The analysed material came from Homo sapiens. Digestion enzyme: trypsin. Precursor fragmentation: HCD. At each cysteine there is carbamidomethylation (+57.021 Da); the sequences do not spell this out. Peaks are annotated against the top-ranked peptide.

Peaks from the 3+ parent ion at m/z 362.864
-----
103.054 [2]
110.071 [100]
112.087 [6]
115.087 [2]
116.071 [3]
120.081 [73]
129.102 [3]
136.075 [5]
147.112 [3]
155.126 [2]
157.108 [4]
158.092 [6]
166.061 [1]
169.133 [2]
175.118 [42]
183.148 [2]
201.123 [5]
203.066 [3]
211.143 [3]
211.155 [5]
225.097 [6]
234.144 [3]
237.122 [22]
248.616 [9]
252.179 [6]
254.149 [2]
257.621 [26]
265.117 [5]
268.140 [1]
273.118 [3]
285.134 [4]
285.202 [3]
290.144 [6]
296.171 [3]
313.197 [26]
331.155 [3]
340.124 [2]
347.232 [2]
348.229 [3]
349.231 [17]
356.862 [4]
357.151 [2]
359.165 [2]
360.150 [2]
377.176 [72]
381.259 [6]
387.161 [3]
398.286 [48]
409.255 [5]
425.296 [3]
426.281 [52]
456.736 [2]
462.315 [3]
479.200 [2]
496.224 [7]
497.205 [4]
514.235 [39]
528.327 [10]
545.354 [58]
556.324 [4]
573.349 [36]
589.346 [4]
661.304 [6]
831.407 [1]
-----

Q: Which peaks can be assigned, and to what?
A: {"y(1)": 175.118, "y(2)": 290.144, "y(3)": 377.176, "y(4)": 514.235, "y(4)^2": 257.621, "y(5)": 661.304, "y(5)^2": 331.155, "y(7)": 831.407, "b(3)": 313.197, "b(4)": 426.281, "b(5)": 573.349, "b(8)^2": 456.736, "y(1)-18": 157.108, "y(1)-17": 158.092, "y(2)-17": 273.118, "y(3)-18": 359.165, "y(3)-17": 360.150, "y(4)-18": 496.224, "y(4)-17": 497.205, "y(4)-18^2": 248.616, "b(2)-17^2": 120.081, "b(3)-17": 296.171, "b(4)-17": 409.255, "b(5)-17": 556.324, "a(3)": 285.202, "a(4)": 398.286, "a(5)": 545.354, "parent-18^3": 356.862, "internal SD": 203.066, "internal HS": 225.097, "internal FH": 285.134, "internal HSD": 340.124, "H immonium": 110.071, "R-17 immonium": 112.087}

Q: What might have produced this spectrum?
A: RVGLFHSDR
Estimated confidence: 99%

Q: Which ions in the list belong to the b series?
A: b3, b4, b5 and b8.

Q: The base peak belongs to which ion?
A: The identity of the m/z 110.071 peak is H immonium: the immonium ion of histidine.

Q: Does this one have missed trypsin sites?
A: The number of missed sites is 1: after R1.